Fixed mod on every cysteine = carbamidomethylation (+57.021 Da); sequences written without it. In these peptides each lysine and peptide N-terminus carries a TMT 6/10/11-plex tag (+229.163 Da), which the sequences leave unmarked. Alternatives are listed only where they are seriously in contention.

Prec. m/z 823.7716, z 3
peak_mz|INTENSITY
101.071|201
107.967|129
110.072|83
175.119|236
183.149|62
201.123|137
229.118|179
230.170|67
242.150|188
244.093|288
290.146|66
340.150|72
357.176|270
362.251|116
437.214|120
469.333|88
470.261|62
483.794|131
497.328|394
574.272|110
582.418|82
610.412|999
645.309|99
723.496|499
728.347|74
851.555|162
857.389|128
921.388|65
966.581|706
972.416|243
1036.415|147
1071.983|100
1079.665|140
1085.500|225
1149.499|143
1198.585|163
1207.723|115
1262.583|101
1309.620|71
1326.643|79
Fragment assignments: {"y1": 175.119, "y2": 290.146, "y3": 437.214, "y4": 574.272, "y5": 645.309, "y7": 921.388, "y8": 1036.415, "y9": 1149.499, "y10": 1262.583, "b3": 497.328, "b4": 610.412, "b5": 723.496, "b6": 851.555, "b7": 966.581, "b8": 1079.665, "b9": 1207.723, "y6-64": 728.347, "y7-64": 857.389, "y8-64": 972.416, "y9-64": 1085.500, "y10-64": 1198.585, "y11-64": 1326.643, "a3": 469.333, "a4": 582.418, "DI-28 internal": 201.123, "DI internal": 229.118, "LQ internal": 242.150, "QD internal": 244.093, "LQD internal": 357.176, "LLQD internal": 470.261, "imm(Q)": 101.071, "imm(H)": 110.072, "tag ion": 230.170}
Likeliest peptide: GPILLQDIQLLDEM(ox)AHFDR [99%]
Elemental formula: C107[13C]4H178N27[15N]O33S; Intensity explained: 91%; Cleavages seen: 15 of 18; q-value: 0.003; Measured neutral mass: 2468.293 Da; Order not fixed by the main ion series: G1-I3, E13-M14

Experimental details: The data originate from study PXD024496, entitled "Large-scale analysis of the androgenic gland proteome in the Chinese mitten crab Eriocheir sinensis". The biological material was derived from Eriocheir sinensis. Conditions of this sample: material: androgenic gland. For digestion, trypsin was used. Fragment spectra were generated by HCD and measured on Q Exactive HF.